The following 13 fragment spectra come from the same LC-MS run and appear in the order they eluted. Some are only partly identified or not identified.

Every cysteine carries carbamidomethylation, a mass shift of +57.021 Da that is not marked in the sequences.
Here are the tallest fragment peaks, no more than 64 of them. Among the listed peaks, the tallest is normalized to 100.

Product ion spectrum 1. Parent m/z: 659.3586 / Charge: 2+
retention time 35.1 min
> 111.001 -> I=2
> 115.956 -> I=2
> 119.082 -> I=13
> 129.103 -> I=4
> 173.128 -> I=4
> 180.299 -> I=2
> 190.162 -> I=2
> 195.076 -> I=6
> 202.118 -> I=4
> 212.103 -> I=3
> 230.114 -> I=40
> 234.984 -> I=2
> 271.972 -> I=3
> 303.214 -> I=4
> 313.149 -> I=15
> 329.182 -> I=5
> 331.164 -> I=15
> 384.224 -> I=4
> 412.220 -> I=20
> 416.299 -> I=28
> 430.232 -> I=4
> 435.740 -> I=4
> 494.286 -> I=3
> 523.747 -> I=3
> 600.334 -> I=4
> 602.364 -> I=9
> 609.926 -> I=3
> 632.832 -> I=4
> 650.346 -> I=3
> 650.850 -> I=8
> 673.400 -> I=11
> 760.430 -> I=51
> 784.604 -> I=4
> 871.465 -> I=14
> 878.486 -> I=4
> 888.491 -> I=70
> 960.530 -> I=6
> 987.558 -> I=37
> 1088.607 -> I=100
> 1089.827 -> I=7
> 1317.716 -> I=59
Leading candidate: TQTVQSAADIRK
Assignment confidence: almost certain, 99%
Chemical formula: C54H96N18O20
Identified fragments: 303.21: y2; 416.30: y3; 602.36: y5; 673.40: y6; 760.43: y7; 888.49: y8; 987.56: y9; 494.29: y9(2+); 1088.61: y10; 230.11: b2; 331.16: b3; 430.23: b4; 129.10: y1-18; 871.47: y8-17; 435.74: y8-18(2+); 212.10: b2-18; 313.15: b3-18; 412.22: b4-18; 202.12: a2; 650.85: prec-17(2+); 1317.72: prec; 329.18: int(QTV)

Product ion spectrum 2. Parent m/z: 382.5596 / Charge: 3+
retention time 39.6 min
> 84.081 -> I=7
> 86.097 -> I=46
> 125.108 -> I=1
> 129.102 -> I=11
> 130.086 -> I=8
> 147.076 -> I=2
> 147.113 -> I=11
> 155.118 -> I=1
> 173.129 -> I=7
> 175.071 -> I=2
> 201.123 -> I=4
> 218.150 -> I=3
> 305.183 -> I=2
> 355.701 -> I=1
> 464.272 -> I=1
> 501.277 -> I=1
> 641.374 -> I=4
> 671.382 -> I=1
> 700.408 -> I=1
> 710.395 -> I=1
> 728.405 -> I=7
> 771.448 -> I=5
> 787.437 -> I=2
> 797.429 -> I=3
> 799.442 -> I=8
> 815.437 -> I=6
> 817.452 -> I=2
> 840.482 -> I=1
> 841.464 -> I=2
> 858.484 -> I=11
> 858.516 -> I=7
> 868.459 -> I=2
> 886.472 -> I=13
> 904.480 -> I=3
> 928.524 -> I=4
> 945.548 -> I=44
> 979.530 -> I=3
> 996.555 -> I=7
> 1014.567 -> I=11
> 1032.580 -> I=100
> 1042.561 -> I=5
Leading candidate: LSSGLRINSAK
Assignment confidence: almost certain, 99%
Chemical formula: C48H88N16O16
Identified fragments: 147.11: y1; 218.15: y2; 305.18: y3; 858.52: y8; 945.55: y9; 1032.58: y10; 201.12: b2; 928.52: b9; 129.10: y1-18; 130.09: y1-17; 671.38: y6-17; 464.27: y9-18(2+); 1014.57: y10-18; 173.13: a2; 147.08: int(SS-28); 175.07: int(SS); 84.08: imm K-17; 86.10: imm L/I

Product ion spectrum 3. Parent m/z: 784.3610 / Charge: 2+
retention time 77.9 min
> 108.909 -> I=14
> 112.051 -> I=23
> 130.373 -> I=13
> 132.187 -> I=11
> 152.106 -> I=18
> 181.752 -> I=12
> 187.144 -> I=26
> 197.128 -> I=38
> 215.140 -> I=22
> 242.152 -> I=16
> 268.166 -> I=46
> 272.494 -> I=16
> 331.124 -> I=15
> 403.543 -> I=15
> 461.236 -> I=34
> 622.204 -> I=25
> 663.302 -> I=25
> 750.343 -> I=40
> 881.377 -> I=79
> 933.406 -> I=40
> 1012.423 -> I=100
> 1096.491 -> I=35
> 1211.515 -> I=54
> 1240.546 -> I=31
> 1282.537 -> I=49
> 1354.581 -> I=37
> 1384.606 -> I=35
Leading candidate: LTAADYEDEVAQDK
Assignment confidence: highly likely, 90%
Chemical formula: C66H102N16O28
Identified fragments: 461.24: y4; 933.41: y8; 1096.49: y9; 1211.52: y10; 1282.54: y11; 215.14: b2; 197.13: b2-18; 268.17: b3-18; 187.14: a2

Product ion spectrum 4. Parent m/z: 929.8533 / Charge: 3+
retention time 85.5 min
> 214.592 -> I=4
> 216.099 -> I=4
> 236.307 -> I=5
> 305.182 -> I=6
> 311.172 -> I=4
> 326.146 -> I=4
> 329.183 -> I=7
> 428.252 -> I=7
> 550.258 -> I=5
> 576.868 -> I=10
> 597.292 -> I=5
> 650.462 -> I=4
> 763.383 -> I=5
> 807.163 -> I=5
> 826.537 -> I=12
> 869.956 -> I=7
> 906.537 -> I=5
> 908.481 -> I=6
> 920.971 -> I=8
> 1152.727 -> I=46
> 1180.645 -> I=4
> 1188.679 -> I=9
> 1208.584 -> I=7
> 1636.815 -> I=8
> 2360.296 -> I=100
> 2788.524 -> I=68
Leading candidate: ISQVPTHDVGPYQNVPTKPVVILSAK
Assignment confidence: about even, 60%
Identified fragments: 305.18: y3; 826.54: y8; 1152.73: y11; 576.87: y11(2+); 2360.30: y22; 1180.65: y22(2+); 329.18: b3; 428.25: b4; 311.17: b3-18; 216.10: int(SQ); 550.26: int(PTHDV)

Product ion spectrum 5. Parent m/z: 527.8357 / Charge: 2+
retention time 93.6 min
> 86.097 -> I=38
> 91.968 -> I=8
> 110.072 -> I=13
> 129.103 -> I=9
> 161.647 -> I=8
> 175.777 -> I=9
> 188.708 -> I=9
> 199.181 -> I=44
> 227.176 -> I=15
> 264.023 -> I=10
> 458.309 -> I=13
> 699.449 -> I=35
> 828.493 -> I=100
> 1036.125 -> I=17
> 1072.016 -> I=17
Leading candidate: LIEGAIAVLR
Assignment confidence: highly likely, 90%
Chemical formula: C48H87N13O13
Identified fragments: 458.31: y4; 699.45: y7; 828.49: y8; 227.18: b2; 199.18: a2; 86.10: imm L/I

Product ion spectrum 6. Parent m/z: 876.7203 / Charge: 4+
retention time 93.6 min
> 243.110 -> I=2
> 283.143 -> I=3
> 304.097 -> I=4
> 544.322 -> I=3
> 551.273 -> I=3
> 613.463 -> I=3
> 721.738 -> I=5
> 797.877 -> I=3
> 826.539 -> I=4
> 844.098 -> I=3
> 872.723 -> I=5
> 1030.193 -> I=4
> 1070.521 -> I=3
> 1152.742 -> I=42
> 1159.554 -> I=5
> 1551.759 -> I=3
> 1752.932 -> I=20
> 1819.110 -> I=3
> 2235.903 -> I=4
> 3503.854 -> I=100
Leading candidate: GMDVADKISQVPTHDVGPYQNVPTKPVVILSAK
Assignment confidence: about even, 60%
Identified fragments: 826.54: y8; 1152.74: y11; 304.10: b3; 797.88: b15(2+); 3503.85: prec

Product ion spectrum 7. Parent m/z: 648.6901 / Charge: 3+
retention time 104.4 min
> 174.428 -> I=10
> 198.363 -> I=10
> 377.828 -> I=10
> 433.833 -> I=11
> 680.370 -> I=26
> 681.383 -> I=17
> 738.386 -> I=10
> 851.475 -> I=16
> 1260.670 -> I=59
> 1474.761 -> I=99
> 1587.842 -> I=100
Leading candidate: AATLLDVCAVVPAAGFGRR
Assignment confidence: about even, 60%
Identified fragments: 1260.67: y12; 680.37: y13(2+); 1474.76: y14; 1587.84: y15

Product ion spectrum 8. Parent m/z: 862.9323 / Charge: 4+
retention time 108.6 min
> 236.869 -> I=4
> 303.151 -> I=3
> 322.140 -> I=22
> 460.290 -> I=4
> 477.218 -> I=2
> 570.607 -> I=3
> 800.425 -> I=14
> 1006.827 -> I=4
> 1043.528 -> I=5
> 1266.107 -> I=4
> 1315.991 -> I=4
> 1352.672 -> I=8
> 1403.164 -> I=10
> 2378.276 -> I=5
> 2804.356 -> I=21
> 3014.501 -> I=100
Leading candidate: TGYLPITTAAYELTREQGYYDKNPGADIATR
Assignment confidence: about even, 60%
Identified fragments: 460.29: y4; 800.43: y8; 1266.11: y22(2+); 2804.36: y25; 3014.50: y27; 322.14: b3

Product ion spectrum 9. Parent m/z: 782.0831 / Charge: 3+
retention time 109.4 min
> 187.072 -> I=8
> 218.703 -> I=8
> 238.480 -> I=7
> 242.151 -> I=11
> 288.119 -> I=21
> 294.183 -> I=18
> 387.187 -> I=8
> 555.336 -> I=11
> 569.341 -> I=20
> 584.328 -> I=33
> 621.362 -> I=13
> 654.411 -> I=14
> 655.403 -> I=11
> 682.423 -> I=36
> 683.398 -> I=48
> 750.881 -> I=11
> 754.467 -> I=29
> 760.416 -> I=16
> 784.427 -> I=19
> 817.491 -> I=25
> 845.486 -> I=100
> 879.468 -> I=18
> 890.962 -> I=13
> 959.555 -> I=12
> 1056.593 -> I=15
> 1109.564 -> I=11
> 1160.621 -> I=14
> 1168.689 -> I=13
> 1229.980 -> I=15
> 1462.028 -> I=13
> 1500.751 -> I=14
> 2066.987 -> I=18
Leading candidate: RVIAEIYPNQTQFYVIDFK
Assignment confidence: highly likely, 90%
Chemical formula: C111H166N26O30
Identified fragments: 294.18: y2; 621.36: y5; 784.43: y6; 1160.62: y9; 569.34: b5; 682.42: b6; 845.49: b7; 1056.59: b9; 817.49: a7

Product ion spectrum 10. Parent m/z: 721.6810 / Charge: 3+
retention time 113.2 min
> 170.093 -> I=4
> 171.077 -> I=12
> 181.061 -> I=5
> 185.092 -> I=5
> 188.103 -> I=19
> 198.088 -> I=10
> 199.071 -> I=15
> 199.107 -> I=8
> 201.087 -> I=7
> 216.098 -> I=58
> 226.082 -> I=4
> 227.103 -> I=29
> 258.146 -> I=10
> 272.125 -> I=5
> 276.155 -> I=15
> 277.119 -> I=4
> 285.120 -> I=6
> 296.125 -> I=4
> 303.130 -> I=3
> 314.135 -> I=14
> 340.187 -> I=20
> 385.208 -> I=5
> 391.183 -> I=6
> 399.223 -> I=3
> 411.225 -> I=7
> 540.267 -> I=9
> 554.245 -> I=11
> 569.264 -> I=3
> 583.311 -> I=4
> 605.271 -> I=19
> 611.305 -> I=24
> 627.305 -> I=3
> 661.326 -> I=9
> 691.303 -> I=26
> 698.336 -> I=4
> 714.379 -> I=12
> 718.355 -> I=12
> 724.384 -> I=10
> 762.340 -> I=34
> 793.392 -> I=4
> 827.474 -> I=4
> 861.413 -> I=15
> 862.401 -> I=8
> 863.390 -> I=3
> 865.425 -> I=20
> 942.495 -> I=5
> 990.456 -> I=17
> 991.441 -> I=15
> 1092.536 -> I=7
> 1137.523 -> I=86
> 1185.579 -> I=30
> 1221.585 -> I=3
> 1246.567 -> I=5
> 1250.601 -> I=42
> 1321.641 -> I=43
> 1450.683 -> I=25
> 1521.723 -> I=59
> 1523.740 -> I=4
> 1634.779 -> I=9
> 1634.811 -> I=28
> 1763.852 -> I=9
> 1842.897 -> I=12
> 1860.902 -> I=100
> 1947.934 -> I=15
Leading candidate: NTSPEIAEAIFEVAHYDEK
Assignment confidence: almost certain, 99%
Chemical formula: C96H143N23O34
Identified fragments: 276.16: y2; 391.18: y3; 554.25: y4; 691.30: y5; 762.34: y6; 861.41: y7; 990.46: y8; 1137.52: y9; 569.26: y9(2+); 1250.60: y10; 1321.64: y11; 661.33: y11(2+); 1450.68: y12; 1521.72: y13; 1634.81: y14; 1763.85: y15; 1860.90: y16; 1947.93: y17; 216.10: b2; 303.13: b3; 258.15: y2-18; 1842.90: y16-18; 198.09: b2-18; 199.07: b2-17; 285.12: b3-18; 188.10: a2; 185.09: int(SP); 199.11: int(PE-28); 201.09: int(AE); 227.10: int(PE); 272.13: int(AEA); 277.12: int(FE); 296.13: int(SPE-18); 314.14: int(SPE); 340.19: int(PEI); 385.21: int(IAEA); 411.23: int(PEIA); 540.27: int(PEIAE); 611.31: int(PEIAEA)

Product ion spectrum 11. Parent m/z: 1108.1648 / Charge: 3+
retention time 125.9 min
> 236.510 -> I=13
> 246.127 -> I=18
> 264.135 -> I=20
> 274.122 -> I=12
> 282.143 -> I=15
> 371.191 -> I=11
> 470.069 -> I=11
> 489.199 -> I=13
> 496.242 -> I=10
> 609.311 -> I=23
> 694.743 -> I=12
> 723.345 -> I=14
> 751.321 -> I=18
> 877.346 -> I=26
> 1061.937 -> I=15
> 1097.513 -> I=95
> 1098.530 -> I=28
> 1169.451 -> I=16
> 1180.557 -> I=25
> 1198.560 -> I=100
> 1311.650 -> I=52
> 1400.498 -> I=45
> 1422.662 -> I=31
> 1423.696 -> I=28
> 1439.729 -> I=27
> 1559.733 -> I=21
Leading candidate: CIFCGLCEEACPTTAIQLTPDFELGEYK
Assignment confidence: highly likely, 90%
Chemical formula: C144H220N34O48S4
Identified fragments: 496.24: y4; 1097.51: y9; 1198.56: y10; 1311.65: y11; 1439.73: y12; 274.12: b2; 751.32: b6; 1169.45: b9; 1400.50: b11; 1180.56: y10-18; 1422.66: y12-17; 246.13: a2; 371.19: int(PTTA); 489.20: int(PDFE)

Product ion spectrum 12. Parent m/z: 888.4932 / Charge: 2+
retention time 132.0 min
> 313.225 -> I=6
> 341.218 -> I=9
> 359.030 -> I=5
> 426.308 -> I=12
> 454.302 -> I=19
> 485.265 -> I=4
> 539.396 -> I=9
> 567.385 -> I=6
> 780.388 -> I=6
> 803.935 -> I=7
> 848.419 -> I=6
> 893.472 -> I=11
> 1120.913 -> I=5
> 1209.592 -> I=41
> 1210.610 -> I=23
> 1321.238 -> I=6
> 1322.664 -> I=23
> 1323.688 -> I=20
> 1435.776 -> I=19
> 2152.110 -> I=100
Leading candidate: GLGLLLGCVLQTEFAGK
Assignment confidence: highly likely, 90%
Chemical formula: C80H134N20O23S
Identified fragments: 780.39: y7; 893.47: y8; 1209.59: y11; 341.22: b4; 454.30: b5; 567.39: b6; 313.23: a4; 426.31: a5

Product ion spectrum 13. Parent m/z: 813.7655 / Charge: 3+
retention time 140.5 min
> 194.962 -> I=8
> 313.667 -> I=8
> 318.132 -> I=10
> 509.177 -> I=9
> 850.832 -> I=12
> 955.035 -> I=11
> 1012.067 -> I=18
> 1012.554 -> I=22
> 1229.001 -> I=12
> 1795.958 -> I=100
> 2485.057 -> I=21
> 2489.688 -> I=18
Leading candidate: TDTVNLATIAIACAVGYLNFRR
Assignment confidence: about even, 60%
Identified fragments: 1795.96: y16; 955.04: y17(2+); 1012.07: y18(2+); 318.13: b3

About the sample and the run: Origin (species): Salmonella enterica subsp. enterica serovar Typhimurium str. 14028S. The study examines how Salmonella Typhimurium adapts its proteome to growth outside the host, combining nutrient-rich (LB) or minimal (PCN) medium with growth temperatures from 8 °C to 37 °C. Whole-cell lysates of wild-type cultures at late-log phase were analysed by label-free quantification, with three biological replicates per condition. Each lower temperature was compared with 37 °C in the same medium. enzyme=trypsin. The mass spectrometer was Q Exactive.